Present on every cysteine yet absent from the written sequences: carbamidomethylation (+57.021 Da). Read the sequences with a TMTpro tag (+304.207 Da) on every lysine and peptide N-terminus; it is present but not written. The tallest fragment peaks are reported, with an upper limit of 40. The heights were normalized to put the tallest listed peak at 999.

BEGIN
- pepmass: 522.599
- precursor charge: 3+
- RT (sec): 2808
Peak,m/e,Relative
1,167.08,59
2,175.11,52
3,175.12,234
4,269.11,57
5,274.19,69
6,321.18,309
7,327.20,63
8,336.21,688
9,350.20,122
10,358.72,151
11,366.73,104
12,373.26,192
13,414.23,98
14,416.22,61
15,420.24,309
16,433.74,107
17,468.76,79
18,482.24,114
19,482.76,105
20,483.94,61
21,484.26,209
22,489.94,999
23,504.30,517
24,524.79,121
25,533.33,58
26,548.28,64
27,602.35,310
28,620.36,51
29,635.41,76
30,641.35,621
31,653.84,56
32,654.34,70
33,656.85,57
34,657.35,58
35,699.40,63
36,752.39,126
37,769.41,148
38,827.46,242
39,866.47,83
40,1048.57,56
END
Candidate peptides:
#1 DLS[Phospho]PQHMVVR	0.99
Chemical formula: C58[13C]7H110N17[15N]2O21PS; Matched intensity: 68%; Bonds covered: 9 of 9; Species: Homo sapiens; Residues the ladder does not order: none
Fragment annotation: y1 175.12 | int HM 269.11 | y2 274.19 | y5²⁺ 321.18 | y3 373.26 | b1 420.24 | y7²⁺ 433.74 | b6-H3PO4²⁺ 482.76 | precursor-H3PO4³⁺ 489.94 | y4 504.30 | y9-H3PO4²⁺ 524.79 | b2 533.33 | b7-H3PO4²⁺ 548.28 | b3-H3PO4 602.35 | y5 641.35 | b4-H3PO4 699.40 | y6-NH3 752.39 | y6 769.41 | b5-H3PO4 827.46 | y7 866.47 | y9-H3PO4 1048.57

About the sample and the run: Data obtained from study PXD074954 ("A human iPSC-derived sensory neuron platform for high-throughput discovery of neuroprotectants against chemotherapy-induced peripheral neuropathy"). Derived from Homo sapiens. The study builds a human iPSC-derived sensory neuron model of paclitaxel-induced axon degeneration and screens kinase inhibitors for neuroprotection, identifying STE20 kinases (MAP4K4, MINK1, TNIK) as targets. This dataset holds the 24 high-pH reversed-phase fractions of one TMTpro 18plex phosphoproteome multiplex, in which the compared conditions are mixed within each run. Sample conditions: run type: fraction series; extract: Fe-NTA phosphopeptide enrichment; fraction: 23. Digest: trypsin. How were the spectra acquired? On Orbitrap Ascend, using HCD.